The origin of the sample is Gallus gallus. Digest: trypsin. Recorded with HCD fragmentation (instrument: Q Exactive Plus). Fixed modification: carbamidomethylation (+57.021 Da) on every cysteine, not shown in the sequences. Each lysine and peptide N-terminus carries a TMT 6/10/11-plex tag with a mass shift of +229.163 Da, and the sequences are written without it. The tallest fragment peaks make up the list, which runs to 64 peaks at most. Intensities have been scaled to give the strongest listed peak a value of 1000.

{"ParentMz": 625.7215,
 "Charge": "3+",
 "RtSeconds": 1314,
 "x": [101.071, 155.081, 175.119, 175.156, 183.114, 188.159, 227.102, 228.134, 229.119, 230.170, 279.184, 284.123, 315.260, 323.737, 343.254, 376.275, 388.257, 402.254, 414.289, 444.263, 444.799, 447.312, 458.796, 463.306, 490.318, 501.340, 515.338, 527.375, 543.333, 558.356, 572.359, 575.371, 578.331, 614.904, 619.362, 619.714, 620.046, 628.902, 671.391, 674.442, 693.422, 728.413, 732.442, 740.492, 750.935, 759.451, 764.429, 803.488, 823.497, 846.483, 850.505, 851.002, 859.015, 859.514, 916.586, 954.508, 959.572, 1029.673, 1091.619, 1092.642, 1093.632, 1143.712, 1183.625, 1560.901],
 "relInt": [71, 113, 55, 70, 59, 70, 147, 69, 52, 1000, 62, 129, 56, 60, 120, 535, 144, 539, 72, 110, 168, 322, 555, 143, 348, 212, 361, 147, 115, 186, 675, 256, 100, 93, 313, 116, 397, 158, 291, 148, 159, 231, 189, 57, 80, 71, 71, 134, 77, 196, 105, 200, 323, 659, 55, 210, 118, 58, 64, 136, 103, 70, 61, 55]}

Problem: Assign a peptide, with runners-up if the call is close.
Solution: SKELLNLENK (prob. 0.99)

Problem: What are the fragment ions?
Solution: y1 at 376.28 | y2 at 490.32 | y3 at 619.36 | y4 at 732.44 | y5 at 846.48 | y6 at 959.57 | b3++ at 402.25 | b4 at 916.59 | b4++ at 458.80 | b5 at 1029.67 | b5++ at 515.34 | b6 at 1143.71 | b6++ at 572.36 | b7++ at 628.90 | b8++ at 693.42 | parent-H2O+++ at 619.71 | parent-NH3+++ at 620.05 | internal LN at 228.13 | intact tag at 230.17

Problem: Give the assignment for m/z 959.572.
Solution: Assignment for m/z 959.572: y6, i.e. the last 6 residues (LNLENK), charge 1+.

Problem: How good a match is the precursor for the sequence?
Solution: The error is -1.0 ppm, given a calculated m/z of 625.7221.

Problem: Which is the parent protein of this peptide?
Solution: CAP-Gly domain-containing linker protein 1 (CLIP1, O42184), residues 1131 to 1140.